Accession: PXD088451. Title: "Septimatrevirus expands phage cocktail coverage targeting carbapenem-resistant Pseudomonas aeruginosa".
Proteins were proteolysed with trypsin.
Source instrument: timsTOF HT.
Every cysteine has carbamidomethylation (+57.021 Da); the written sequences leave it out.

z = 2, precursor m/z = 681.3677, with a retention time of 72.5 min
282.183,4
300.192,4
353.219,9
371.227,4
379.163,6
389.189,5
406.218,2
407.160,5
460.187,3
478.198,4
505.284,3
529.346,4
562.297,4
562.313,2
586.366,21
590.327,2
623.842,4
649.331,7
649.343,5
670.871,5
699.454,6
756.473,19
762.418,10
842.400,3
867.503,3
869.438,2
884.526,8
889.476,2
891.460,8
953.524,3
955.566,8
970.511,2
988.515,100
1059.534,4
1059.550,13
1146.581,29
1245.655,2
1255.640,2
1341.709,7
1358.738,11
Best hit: DSGFAQGLGGAILR
Match confidence: 99%
Molecular formula: C59H96N18O19
Calculated mass: 1360.7099 Da
Share of listed intensity explained: 26%
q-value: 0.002
Measured neutral mass: 1360.721 Da
Peak identities:
* 529.346 = y5
* 586.366 = y6
* 699.454 = y7
* 756.473 = y8
* 884.526 = y9
* 955.566 = y10
* 623.842 = y13^2+
* 407.160 = b4
* 478.198 = b5
* 867.503 = y9-NH3
* 460.187 = b5-H2O
* 379.163 = a4
Another precursor seems to contribute: IVSAPELSGVQMK/2 at m/z 679.87, with b3 300.192, b4 371.227, y4 505.284, y6 649.331, y7 762.418, y8 891.460, b10 953.524, y9 988.515, y10 1059.550, y11 1146.581, y12 1245.655